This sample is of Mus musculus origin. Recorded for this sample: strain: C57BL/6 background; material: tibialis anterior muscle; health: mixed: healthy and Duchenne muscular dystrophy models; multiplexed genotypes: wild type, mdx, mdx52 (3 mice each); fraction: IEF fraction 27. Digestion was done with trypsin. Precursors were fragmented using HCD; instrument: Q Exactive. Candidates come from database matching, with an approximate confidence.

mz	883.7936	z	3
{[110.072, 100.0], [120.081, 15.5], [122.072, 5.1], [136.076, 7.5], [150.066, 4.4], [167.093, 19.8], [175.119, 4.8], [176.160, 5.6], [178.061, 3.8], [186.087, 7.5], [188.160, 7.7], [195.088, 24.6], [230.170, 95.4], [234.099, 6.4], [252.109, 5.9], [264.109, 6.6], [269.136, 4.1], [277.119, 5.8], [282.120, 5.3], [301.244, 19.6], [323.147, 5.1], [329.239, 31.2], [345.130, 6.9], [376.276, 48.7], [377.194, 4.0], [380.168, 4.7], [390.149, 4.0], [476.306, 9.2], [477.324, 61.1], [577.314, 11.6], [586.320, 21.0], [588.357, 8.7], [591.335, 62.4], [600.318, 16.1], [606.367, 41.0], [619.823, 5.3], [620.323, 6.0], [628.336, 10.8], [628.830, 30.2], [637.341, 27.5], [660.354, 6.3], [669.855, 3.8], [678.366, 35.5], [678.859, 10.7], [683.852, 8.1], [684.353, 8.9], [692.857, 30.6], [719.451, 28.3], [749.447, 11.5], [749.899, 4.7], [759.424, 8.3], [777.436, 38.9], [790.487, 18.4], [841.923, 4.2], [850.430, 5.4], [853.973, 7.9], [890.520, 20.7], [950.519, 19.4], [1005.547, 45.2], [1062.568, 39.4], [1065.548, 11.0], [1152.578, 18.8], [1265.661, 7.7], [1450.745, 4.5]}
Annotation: 376.276 y1+ +K(tmt), 477.324 y2+ +T, 606.367 y3+ +E, 719.451 y4+ +L, 790.487 y5+ +A, 950.519 y6+ +C(cam), 1065.548 y7+ +D, 1152.578 y8+ +S, 1265.661 y9+ +L, 1450.745 y11+ +GQ, 329.239 b1+ +(tmt)-V, 476.306 b2+ +F, 591.335 b3+ +D, 678.366 b4+ +S, 777.436 b5+ +V, 890.520 b6+ +L, 1005.547 b7+ +D, 1062.568 b8+ +G, 600.318 b9++ +H, 628.830 b10++ +G, 692.857 b11++ +Q, 850.430 b14++ +LSD, 588.357 y3-H2O+, 660.354 b4-H2O+, 759.424 b5-H2O+, 619.823 b10-H2O++, 683.852 b11-H2O++, 841.923 b14-NH3++, 301.244 a1+, 167.093 int(GH-CO), 186.087 int(GQ), 195.088 int(GH), 252.109 int(GHG), 323.147 int(HGQ), 380.168 int(GHGQ), 110.072 H immonium, 120.081 F immonium, 230.170 tag ion, 620.323 b10-H2O++ 13C, 684.353 b11-H2O++ 13C
First choice: (tmt)-VFDSVLDGHGQLSDC(cam)ALETK(tmt)
Est. probability: 99%
Competing matches: nothing close
Modified residues: a TMT 6/10/11-plex tag on the N-terminus, carbamidomethylation on C15 and a TMT 6/10/11-plex tag on K20 | Calculated monoisotopic mass: 2648.3522 Da | Bonds covered: 19 of 19 | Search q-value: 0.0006 | From protein: F-box/WD repeat-containing protein 5 (Fbxw5, Q9QXW2) | Observed mass: 2648.359 Da